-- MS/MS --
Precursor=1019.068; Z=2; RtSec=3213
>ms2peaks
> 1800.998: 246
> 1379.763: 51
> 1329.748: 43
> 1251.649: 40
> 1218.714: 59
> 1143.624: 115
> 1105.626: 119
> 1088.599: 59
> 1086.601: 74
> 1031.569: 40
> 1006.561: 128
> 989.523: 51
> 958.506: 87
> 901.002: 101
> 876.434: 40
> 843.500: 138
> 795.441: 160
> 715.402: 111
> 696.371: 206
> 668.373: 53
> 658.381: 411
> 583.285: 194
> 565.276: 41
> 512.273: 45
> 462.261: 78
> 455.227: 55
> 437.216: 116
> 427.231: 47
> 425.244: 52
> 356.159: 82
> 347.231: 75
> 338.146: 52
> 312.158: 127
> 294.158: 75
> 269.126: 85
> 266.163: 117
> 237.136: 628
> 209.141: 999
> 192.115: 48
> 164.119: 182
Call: unknown
Measured neutral mass: 2036.121 Da

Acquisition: The biological source of the sample is Homo sapiens. Misfolded tau aggregates were immunoprecipitated from postmortem brain of patients with Alzheimer's disease, progressive supranuclear palsy and dementia with Lewy bodies to compare disease-specific tau interactomes. PBS-soluble and sarkosyl-soluble brain fractions were pulled down with the misfolded-tau antibody T18 and quantified by label-free LC-MS/MS, with each sample injected twice. Experimental condition: material: postmortem brain; clinical group: progressive supranuclear palsy; treatment: pull-down with T18 anti-misfolded tau antibody. enzyme=trypsin. Peptides were fragmented with HCD and the spectra were recorded on Q Exactive.